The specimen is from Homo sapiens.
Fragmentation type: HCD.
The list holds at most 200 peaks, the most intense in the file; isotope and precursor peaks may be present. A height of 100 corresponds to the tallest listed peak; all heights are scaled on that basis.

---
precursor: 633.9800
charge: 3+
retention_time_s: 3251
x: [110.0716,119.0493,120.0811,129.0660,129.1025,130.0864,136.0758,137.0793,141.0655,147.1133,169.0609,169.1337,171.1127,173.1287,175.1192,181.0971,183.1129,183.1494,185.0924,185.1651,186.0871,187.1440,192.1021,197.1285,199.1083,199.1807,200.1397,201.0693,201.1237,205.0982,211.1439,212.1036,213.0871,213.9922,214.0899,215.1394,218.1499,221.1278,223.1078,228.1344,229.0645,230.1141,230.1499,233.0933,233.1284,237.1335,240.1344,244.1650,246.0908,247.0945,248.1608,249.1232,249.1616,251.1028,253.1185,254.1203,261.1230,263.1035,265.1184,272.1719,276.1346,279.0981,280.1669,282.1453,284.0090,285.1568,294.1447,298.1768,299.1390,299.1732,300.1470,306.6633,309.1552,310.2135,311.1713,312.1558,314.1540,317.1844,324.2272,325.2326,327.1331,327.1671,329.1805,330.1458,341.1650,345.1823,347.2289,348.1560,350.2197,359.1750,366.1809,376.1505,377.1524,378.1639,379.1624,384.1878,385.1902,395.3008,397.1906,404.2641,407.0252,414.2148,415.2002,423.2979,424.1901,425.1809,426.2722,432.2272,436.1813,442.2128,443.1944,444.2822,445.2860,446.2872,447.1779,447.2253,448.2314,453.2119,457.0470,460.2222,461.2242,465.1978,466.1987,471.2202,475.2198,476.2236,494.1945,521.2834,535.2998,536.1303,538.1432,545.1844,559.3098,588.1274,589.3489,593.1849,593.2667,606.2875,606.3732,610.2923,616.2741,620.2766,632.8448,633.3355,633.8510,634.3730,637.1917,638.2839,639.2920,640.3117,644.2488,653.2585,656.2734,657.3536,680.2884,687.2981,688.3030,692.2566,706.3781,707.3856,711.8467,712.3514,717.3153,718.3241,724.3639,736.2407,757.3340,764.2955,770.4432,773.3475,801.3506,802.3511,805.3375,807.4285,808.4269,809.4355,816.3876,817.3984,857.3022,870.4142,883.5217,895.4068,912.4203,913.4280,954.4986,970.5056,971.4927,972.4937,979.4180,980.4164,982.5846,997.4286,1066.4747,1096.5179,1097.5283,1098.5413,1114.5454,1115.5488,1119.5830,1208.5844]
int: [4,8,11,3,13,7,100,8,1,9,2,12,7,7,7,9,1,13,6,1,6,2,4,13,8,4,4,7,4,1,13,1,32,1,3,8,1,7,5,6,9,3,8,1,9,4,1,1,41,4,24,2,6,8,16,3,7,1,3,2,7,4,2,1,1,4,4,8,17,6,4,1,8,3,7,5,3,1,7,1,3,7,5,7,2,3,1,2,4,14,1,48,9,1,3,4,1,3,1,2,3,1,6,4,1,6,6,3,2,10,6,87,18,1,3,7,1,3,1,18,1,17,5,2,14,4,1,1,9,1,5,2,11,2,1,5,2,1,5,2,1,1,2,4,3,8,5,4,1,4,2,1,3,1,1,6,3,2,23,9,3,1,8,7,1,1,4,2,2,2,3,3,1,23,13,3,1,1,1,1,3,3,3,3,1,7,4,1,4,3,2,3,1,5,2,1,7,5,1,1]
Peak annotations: y1 = 147.1133 | y2 = 248.1608 | y3 = 347.2289 | y4 = 444.2822 | y5 = 559.3098 | y6 = 706.3781 | y7 = 807.4285 | y10 = 1114.5454 | b2 = 246.0908 | b3 = 359.1750 | b4 = 460.2222 | y1-H2O = 129.1025 | y1-NH3 = 130.0864 | y2-H2O = 230.1499 | y4-H2O = 426.2722 | y6-NH3^2 = 345.1823 | y13-H2O^2 = 711.8467 | b2-NH3 = 229.0645 | b3-H2O = 341.1650 | b4-H2O = 442.2128 | b4-NH3 = 443.1944 | b6-H2O = 640.3117 | b9-H2O = 912.4203 | a4 = 432.2272 | PV-CO internal = 169.1337 | TP-CO internal = 171.1127 | VT-CO internal = 173.1287 | TP-H2O internal = 181.0971 | VT-H2O internal = 183.1129 | DP-CO internal = 185.0924 | QG internal = 186.0871 | LT-CO internal = 187.1440 | PV internal = 197.1285 | TP internal = 199.1083 | NL-CO internal = 200.1397 | VT internal = 201.1237 | TQ-H2O internal = 212.1036 | DP internal = 213.0871 | LT internal = 215.1394 | TF-CO internal = 221.1278 | SY-CO internal = 223.1078 | NL internal = 228.1344 | TQ internal = 230.1141 | SY-H2O internal = 233.0933 | TF internal = 249.1232 | SY internal = 251.1028 | FD internal = 263.1035 | YT internal = 265.1184 | PVT-H2O internal = 280.1669 | PVT internal = 298.1768 | PTQ-H2O internal = 309.1552 | NLT-H2O internal = 311.1713 | DPV internal = 312.1558 | PTQ internal = 327.1671 | NLT internal = 329.1805 | PTQG internal = 384.1878 | QGSY internal = 436.1813 | PTQGS internal = 471.2202 | imm. F = 120.0811 | imm. Y = 136.0758 | imm. Y+i = 137.0793 | DP internal+i = 214.0899 | b2+i = 247.0945 | y2+i = 249.1616 | PTQG internal+i = 385.1902 | y4+i = 445.2860 | y4+2i = 446.2872 | b4+i = 461.2242 | y6+i = 707.3856 | y13-H2O^2+i = 712.3514 | y7+i = 808.4269 | y7+2i = 809.4355 | b9-H2O+i = 913.4280 | y10+i = 1115.5488
Peptide: MNLTPTQGSYTFDPVTK (prob. 99%)
Formula: C84H130N20O28S
Calculated monoisotopic mass: 1898.9084 Da
Precursor mass error: +5.1 ppm
Backbone bonds with an ion: 11 of 16
Order taken from the database: M1-N2, P5-Q7, G8-Y10